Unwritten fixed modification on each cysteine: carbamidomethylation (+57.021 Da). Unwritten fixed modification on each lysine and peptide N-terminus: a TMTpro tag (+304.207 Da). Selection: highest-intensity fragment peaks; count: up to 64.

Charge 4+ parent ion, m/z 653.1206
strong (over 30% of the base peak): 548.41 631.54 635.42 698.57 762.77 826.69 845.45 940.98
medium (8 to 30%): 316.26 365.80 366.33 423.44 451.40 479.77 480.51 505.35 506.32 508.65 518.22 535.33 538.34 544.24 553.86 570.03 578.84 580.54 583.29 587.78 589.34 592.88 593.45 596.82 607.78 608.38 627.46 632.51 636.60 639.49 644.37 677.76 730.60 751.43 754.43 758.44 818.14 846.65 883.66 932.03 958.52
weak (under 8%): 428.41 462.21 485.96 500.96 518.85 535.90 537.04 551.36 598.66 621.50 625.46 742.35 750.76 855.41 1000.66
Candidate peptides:
- VNIVDLQQVINVDLTHIESR (99%)
PTMs: only the fixed ones | Share of listed intensity explained: 42% | Bonds covered: 9 of 19 | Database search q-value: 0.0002 | Protein match: E3 UFM1-protein ligase 1 (Ufl1, Q8CCJ3)
Ion assignments: 762.77 = y13^2; 940.98 = y16^2; 698.57 = y12^2; 826.69 = y14^2; 845.45 = b5; 631.54 = b3; 518.22 = b2; 958.52 = b6; 632.51 = b3 M+1; 846.65 = b5 M+1; 551.36 = y14^3; 855.41 = y7; 742.35 = y6; 428.41 = y7^2

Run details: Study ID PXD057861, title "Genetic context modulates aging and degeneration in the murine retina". The sample comes from Mus musculus. Conditions of this sample: material: retina; mixed conditions: nine mouse strains at 4, 12 and 18 months, both sexes, plus pooled carrier channel. Protease: trypsin. Mass spectrometer Orbitrap Eclipse, fragmentation CID. Expect fragment mass errors of up to 0.5 m/z.